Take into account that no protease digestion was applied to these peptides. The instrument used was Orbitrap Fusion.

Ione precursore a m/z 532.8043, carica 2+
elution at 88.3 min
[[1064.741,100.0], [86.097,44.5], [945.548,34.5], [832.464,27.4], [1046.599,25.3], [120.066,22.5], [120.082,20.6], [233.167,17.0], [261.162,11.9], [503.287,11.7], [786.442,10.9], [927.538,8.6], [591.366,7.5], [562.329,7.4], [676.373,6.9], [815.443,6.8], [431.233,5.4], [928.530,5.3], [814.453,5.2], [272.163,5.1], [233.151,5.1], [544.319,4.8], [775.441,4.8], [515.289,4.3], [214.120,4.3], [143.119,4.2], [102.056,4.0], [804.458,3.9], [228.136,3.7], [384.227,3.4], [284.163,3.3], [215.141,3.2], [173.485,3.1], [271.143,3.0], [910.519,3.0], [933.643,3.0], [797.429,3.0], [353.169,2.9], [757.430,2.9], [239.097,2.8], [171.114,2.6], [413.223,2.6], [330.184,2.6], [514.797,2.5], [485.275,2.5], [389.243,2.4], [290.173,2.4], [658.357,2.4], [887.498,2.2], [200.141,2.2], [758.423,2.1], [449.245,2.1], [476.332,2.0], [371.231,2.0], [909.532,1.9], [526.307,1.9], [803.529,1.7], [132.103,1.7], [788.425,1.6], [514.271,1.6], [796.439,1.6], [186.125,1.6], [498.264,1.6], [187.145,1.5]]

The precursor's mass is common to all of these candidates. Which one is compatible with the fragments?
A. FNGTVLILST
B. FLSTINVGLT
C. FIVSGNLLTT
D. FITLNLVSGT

B, peptide FLSTINVGLT.

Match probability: 99%
Ion assignments:
120.066 → y1
233.151 → y2
290.173 → y3
389.243 → y4
503.287 → y5
804.458 → y8
261.162 → b2
449.245 → b4
562.329 → b5
676.373 → b6
775.441 → b7
832.464 → b8
945.548 → b9
102.056 → y1-H2O
215.141 → y2-H2O
272.163 → y3-H2O
371.231 → y4-H2O
485.275 → y5-H2O
786.442 → y8-H2O
330.184 → b3-H2O
431.233 → b4-H2O
544.319 → b5-H2O
658.357 → b6-H2O
757.430 → b7-H2O
758.423 → b7-NH3
814.453 → b8-H2O
815.443 → b8-NH3
927.538 → b9-H2O
928.530 → b9-NH3
233.167 → a2
143.119 → int GL-CO
171.114 → int GL
186.125 → int NV-CO
200.141 → int IN-CO
214.120 → int NV
228.136 → int IN
271.143 → int NVG
384.227 → int INVG
86.097 → Imm-L/I
120.082 → Imm-F